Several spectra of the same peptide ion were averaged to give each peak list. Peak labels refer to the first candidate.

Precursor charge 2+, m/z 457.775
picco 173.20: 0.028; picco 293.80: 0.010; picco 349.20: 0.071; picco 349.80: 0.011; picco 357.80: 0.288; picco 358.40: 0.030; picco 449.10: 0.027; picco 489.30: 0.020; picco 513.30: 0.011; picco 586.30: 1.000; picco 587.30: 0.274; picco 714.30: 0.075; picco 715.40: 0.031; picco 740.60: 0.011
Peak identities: 489.30 y4 | 586.30 y5 +P | 714.30 y6 +K | 357.80 y6(2+) | 513.30 b5 | 173.20 a2 | 587.30 y5 iso1 | 715.40 y6 iso1
Plausible peptides:
1. SLKPSQVR | secure
Mods: none
Molecular formula: C39H71N13O12
Theoretical neutral mass: 913.5345 Da
Bond coverage: 4 of 7
Protein's organism: Schizosaccharomyces pombe

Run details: Species: Schizosaccharomyces pombe. Fragmentation by CID. Expect fragment mass errors of up to 0.5 m/z.